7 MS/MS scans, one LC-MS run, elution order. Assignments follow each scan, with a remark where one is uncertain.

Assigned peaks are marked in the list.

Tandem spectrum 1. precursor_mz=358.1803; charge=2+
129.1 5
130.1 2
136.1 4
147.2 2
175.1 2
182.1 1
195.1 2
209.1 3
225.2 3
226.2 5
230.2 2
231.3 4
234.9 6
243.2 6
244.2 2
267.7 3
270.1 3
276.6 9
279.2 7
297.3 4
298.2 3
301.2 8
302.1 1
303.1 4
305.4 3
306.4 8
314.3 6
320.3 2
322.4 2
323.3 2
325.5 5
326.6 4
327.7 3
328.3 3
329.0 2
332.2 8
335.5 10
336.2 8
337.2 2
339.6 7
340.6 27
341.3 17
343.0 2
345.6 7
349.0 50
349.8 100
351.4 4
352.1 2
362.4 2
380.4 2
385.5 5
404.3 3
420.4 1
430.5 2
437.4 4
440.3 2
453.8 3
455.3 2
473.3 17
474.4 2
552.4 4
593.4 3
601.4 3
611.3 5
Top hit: unidentified

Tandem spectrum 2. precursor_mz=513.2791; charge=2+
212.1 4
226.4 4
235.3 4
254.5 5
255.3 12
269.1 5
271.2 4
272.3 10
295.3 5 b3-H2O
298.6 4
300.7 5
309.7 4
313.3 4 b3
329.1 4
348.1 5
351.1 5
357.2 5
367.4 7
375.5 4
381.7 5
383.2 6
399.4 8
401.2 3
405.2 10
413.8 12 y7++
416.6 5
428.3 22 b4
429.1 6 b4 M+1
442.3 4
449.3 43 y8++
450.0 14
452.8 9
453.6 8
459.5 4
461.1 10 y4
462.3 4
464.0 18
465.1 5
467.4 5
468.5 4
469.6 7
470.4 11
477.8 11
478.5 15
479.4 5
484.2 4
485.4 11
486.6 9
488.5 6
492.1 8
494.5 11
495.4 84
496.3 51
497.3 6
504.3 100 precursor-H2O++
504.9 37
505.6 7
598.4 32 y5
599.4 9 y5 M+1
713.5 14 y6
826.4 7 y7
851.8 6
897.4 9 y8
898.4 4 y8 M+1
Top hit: KAIDHASQR 70% / something unlisted 30%

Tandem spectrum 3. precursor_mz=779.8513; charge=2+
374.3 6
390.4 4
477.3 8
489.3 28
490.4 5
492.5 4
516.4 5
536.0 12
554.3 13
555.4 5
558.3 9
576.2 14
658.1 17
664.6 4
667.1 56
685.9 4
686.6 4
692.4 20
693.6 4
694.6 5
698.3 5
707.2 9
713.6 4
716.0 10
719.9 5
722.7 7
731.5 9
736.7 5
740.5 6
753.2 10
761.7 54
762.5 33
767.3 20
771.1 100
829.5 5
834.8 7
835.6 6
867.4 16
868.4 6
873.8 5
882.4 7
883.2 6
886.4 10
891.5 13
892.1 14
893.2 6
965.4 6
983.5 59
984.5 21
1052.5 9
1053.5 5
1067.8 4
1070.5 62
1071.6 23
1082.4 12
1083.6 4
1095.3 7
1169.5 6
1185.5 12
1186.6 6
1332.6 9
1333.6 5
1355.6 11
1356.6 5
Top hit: not identified

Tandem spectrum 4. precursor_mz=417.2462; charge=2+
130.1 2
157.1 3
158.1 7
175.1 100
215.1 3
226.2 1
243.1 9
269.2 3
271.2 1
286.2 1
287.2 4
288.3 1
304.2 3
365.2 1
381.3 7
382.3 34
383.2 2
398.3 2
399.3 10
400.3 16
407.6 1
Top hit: unassigned

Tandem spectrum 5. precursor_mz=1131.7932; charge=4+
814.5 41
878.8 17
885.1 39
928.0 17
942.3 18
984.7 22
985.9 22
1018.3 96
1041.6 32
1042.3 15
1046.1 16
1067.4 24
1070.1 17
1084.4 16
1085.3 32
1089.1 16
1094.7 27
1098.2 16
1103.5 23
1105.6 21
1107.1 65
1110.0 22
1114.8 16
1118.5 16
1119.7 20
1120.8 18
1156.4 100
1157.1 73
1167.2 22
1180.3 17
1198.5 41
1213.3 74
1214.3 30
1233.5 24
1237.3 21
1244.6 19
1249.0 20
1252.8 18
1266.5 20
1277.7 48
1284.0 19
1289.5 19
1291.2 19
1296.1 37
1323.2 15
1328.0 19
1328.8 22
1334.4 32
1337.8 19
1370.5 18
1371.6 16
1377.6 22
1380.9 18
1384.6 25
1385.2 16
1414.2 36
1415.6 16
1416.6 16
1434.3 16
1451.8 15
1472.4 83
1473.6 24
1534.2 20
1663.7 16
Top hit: not identified

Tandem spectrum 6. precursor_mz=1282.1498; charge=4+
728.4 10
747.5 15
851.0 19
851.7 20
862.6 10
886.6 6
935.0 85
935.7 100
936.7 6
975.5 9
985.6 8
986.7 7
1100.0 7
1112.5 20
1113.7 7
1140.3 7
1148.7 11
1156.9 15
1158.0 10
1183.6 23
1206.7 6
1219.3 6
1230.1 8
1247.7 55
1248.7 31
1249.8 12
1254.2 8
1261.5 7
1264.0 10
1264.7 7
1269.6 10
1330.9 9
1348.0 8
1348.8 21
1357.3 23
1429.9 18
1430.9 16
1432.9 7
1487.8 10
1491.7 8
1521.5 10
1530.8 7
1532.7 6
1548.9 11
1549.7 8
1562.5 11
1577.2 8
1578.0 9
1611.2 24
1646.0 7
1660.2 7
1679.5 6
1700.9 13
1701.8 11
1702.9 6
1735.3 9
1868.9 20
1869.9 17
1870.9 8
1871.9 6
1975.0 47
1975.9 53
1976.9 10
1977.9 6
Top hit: unidentified

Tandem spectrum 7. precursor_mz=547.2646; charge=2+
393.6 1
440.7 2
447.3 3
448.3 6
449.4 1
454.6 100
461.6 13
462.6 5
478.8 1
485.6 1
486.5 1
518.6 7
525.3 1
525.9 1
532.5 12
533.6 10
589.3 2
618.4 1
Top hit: unassigned

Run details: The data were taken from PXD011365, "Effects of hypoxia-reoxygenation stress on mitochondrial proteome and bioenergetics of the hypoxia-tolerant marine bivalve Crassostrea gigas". Sample species: Magallana gigas. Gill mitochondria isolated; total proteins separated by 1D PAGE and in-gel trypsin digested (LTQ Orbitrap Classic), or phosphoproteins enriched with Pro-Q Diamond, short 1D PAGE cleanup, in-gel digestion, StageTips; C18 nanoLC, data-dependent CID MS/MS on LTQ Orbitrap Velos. Sample conditions: material: gill mitochondria. Proteolysis was carried out with trypsin. Fragmentation technique: CID. The fragment scans are low resolution (about ±0.5 m/z).